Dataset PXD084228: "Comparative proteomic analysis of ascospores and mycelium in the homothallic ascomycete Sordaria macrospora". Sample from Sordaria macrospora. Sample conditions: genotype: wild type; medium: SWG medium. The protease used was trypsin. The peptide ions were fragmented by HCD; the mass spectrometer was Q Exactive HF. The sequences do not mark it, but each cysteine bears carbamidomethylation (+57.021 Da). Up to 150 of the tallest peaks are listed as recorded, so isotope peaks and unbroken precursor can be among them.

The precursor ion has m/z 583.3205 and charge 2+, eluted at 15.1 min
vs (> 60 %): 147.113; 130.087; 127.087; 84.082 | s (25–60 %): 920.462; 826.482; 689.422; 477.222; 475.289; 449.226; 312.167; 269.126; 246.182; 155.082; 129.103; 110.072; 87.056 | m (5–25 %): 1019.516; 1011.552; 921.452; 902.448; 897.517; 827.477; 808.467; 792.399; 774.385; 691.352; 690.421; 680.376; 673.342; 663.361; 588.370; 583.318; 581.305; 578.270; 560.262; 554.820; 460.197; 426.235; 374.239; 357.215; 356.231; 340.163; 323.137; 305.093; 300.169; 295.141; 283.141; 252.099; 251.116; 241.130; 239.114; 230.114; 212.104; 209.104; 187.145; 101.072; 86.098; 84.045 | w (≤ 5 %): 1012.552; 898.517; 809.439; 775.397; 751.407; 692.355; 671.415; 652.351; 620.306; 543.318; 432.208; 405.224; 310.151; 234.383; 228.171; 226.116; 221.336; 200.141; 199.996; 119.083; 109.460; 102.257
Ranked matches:
#1 GPNAHTITQVK [confident, 99%]
Modified residues: none | Molecular formula: C50H84N16O16 | Monoisotopic mass: 1164.6251 Da | Share of listed intensity explained: 89% | Bonds covered: 9 of 10 | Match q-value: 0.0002 | Protein match: T-complex protein 1 subunit zeta (SMACR_06051, A0A8S8ZLC5) | Residues: 379-389 | Organism: Sordaria macrospora
Fragment assignments:
y1+ 147.113
immonium K-NH3 84.082
y1-NH3+ 130.087
a2+ 127.087
y1-H2O+ 129.103
y7+ 826.482
y2+ 246.182
y6+ 689.422
y4+ 475.289
b5+ 477.222
immonium N 87.056
b9+ 920.462
a4+ 312.167
b3+ 269.126
b2+ 155.082
a5+ 449.226
immonium H 110.072
int PN 212.104
b7+ 691.352
y5+ 588.370
int TQ 230.114
immonium Q-NH3 84.045
b6+ 578.270
precursor++ 583.318
immonium Q 101.072
b4+ 340.163
b8+ 792.399
int PNA 283.141
b9-H2O+ 902.448
b8-H2O+ 774.385
b3-NH3+ 252.099
y9+ 1011.552
y6+ isotope 690.421
y8+ 897.517
b5++ 239.114
immonium L/I 86.098
y3+ 374.239
b3-H2O+ 251.116
a3+ 241.130
y7-H2O+ 808.467
b4-NH3+ 323.137
b7-H2O+ 673.342
y3-NH3+ 357.215
b6-H2O+ 560.262
int AH 209.104
b5-NH3+ 460.197
y3-H2O+ 356.231
a7+ 663.361
y8+ isotope 898.517
b7+ isotope 692.355
y9+ isotope 1012.552
y2-H2O+ 228.171
y6-H2O+ 671.415
int AHT 310.151